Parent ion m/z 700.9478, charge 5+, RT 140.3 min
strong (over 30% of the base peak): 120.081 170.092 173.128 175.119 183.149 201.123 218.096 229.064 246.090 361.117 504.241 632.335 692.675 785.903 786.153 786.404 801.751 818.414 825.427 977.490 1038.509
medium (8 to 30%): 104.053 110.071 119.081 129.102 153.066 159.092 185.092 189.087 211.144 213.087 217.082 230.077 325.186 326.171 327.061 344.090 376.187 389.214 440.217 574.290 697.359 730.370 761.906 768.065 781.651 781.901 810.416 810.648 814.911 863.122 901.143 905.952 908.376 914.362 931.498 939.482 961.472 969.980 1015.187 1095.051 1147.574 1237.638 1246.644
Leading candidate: NMDPLNDNIATLLHQSSDKFVSELWKDVDR, probability 0.99
Mods: none
Monoisotopic mass: 3499.7042 Da
Precursor mass error: -0.4 ppm
Intensity explained: 68%
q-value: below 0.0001
Protein's organism: Mus musculus
Matched peaks: {"y1": 175.12, "y3": 389.21, "y4": 504.24, "y5": 632.34, "y6": 818.41, "y7": 931.50, "y9": 1147.57, "y9++": 574.29, "y10": 1246.64, "y11++": 697.36, "y15++": 905.95, "y16++": 969.98, "y17++": 1038.51, "y17+++": 692.68, "y18++": 1095.05, "y18+++": 730.37, "y19+++": 768.07, "y20+++": 801.75, "y21++": 1237.64, "y21+++": 825.43, "y22+++": 863.12, "y23+++": 901.14, "y24+++": 939.48, "y25+++": 977.49, "y26+++": 1015.19, "b2": 246.09, "b3": 361.12, "b8": 914.36, "y16-NH3++": 961.47, "b2-NH3": 229.06, "b3-NH3": 344.09, "a2": 218.10, "internal-PL-CO": 183.15, "internal-DP-CO": 185.09, "internal-SE-CO": 189.09, "internal-PL": 211.14, "internal-DP": 213.09, "internal-SE": 217.08, "internal-ND": 230.08, "internal-PLN": 325.19, "internal-DPL": 326.17, "internal-DPLN": 440.22, "immonium M": 104.05, "immonium H": 110.07, "immonium F": 120.08, "immonium W": 159.09}

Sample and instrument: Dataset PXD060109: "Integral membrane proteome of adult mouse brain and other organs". Species: Mus musculus. Sample details: genotype: wild type; material: lung; extract: integral membrane fraction (carbonate-extracted); time: adult. Enzyme used for proteolysis: trypsin.